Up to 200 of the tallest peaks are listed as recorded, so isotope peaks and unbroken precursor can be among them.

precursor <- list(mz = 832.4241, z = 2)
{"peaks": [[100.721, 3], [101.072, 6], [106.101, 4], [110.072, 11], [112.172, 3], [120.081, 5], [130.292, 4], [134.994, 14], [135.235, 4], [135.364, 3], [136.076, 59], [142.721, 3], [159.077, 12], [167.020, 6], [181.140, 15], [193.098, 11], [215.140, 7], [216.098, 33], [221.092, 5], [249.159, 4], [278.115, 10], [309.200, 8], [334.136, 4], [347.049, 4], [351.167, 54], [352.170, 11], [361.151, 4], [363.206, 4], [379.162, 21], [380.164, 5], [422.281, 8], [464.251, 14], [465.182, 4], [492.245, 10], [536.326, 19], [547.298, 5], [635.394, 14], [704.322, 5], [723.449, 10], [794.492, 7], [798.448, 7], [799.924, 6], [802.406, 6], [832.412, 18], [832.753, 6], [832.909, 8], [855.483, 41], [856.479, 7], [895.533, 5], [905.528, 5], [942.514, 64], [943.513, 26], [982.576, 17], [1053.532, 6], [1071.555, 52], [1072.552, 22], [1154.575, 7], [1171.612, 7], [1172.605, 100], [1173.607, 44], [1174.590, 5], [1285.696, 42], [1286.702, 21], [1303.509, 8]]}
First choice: TGGYLTESGYVNLQR(+6), 99%
Chemical formula: C66[13C]6H112N20O25; Monoisotopic mass: 1662.8309 Da; Mass error: +1.7 ppm; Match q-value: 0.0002; From protein: 5'-3' exoribonuclease 2 (XRN2, Q9H0D6); Residues: 374-388; Organism: Homo sapiens; Order not shown by the fragments: T1-G2, G9-Y10
Assigned peaks: 1172.605 (y10+) | 942.514 (y8+) | 136.076 (imm. Y) | 351.167 (a4+) | 1071.555 (y9+) | 1173.607 (y10+ 13C) | 1285.696 (y11+) | 855.483 (y7+) | 216.098 (b3+) | 943.513 (y8+ 13C) | 1072.552 (y9+ 13C) | 379.162 (b4+) | 1286.702 (y11+ 13C) | 536.326 (y4+) | 181.140 (y1+) | 635.394 (y5+) | 464.251 (a5+) | 159.077 (b2+) | 193.098 (internal GY-CO) | 352.170 (a4+ 13C) | 492.245 (b5+) | 278.115 (internal GGY) | 309.200 (y2+) | 422.281 (y3+) | 856.479 (y7+ 13C) | 215.140 (internal LT) | 101.072 (imm. Q) | 221.092 (internal GY) | 380.164 (b4+ 13C) | 704.322 (b7-H2O+) | 361.151 (b4-H2O+)

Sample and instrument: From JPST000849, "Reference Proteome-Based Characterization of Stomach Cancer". The analysed material came from Homo sapiens. Conditions of this sample: strain: SNU-16; material: cells; health: stomach cancer; fraction: fraction 6. The proteins had been digested by trypsin. Measured on Q Exactive (HCD).